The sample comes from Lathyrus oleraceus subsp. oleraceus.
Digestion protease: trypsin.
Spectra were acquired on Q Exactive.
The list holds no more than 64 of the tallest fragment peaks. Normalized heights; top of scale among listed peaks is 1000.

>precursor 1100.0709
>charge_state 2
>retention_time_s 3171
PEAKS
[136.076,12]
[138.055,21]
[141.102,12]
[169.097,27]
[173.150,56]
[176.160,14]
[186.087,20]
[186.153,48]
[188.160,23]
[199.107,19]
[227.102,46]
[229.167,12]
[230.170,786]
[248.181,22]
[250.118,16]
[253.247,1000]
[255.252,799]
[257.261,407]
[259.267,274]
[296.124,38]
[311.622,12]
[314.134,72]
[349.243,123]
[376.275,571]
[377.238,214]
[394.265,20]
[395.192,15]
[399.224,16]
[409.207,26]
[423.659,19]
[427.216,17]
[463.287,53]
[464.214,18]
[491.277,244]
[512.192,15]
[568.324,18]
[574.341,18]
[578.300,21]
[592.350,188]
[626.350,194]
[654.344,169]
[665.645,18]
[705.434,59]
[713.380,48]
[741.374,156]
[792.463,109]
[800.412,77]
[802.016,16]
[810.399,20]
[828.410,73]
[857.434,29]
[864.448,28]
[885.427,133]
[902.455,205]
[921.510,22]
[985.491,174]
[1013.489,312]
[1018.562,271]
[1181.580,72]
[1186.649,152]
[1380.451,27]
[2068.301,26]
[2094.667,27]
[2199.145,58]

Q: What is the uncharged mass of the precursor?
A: 2198.127 Da, calculated as (m/z − 1.00728) × 2.

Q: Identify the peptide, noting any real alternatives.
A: (+229.16)-FNYSSGQPAPESITDK(+229.16), 0.99

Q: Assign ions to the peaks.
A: [(136.076, "imm(Y)"), (141.102, "int(PA-CO)"), (169.097, "int(PA)"), (186.087, "int(GQ)"), (199.107, "int(PE-CO)"), (227.102, "int(PE)"), (230.170, "tag ion"), (296.124, "int(PES-H2O)"), (314.134, "int(PES)"), (349.243, "a1"), (376.275, "y1"), (377.238, "b1"), (395.192, "int(PAPE)"), (427.216, "int(PESI)"), (463.287, "a2"), (491.277, "b2"), (574.341, "y3-H2O"), (592.350, "y3"), (626.350, "a3"), (654.344, "b3"), (705.434, "y4"), (713.380, "a4"), (741.374, "b4"), (792.463, "y5"), (800.412, "a5"), (810.399, "b5-H2O"), (828.410, "b5"), (857.434, "a6"), (885.427, "b6"), (921.510, "y6"), (985.491, "a7"), (1013.489, "b7"), (1018.562, "y7"), (1181.580, "b9"), (1186.649, "y9"), (2199.145, "parent")]

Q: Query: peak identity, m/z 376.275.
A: mz=376.275; ion=y1; description=the last residue (K), charge 1+

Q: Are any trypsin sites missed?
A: None.

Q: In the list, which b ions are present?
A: b1, b2, b3, b4, b5, b6, b7 and b9.

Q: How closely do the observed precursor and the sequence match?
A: The calculated value is m/z 1100.0703, and the resulting error is +0.5 ppm.